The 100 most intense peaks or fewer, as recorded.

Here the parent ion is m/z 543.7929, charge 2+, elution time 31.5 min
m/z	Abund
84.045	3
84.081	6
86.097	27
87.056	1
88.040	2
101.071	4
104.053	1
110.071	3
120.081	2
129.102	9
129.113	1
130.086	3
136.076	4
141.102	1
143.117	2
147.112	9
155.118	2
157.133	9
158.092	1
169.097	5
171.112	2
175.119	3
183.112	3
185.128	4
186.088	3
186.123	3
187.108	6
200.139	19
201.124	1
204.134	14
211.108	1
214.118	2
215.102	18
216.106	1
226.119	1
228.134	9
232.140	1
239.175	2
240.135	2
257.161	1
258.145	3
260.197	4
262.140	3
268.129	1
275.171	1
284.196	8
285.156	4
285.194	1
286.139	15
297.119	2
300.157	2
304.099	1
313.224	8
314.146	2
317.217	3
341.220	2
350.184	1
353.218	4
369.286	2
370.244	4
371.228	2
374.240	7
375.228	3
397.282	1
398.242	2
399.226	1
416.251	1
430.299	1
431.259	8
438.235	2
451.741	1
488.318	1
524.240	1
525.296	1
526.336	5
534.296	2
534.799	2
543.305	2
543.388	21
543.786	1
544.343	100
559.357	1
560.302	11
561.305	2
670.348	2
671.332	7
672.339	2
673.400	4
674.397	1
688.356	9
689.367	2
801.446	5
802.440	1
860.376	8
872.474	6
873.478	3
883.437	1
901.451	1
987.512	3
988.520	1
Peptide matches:
1. VDALQGQIDK (almost certain)
Mods: none
Chemical formula: C46H79N13O17
Calculated monoisotopic mass: 1085.5717 Da
Precursor mass error: -0.4 ppm
Bonds covered: 8 of 9
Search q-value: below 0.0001
Measured neutral mass: 1085.571 Da
Stretches of unproven order: G6-Q7
Assignments:
  84.045 imm. Q-NH3
  84.081 imm. K-NH3
  86.097 imm. L/I
  88.040 imm. D
  101.071 imm. Q
  129.102 y1-H2O
  130.086 y1-NH3
  147.112 y1
  187.108 a2
  215.102 b2
  216.106 b2 isotope
  258.145 a3
  262.140 y2
  268.129 b3-H2O
  286.139 b3
  300.157 internal DAL
  314.146 internal QGQ
  371.228 a4
  375.228 y3
  399.226 b4
  560.302 y5
  561.305 y5 isotope
  670.348 y6-H2O
  671.332 y6-NH3
  672.339 y6-NH3 isotope
  688.356 y6
  801.446 y7
  872.474 y8
  873.478 y8 isotope
  987.512 y9
  988.520 y9 isotope

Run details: Material from Maribacter sp. MAR_2009_72 was analysed. Proteolysis: trypsin. Mass spectrometer Q Exactive HF, fragmentation HCD.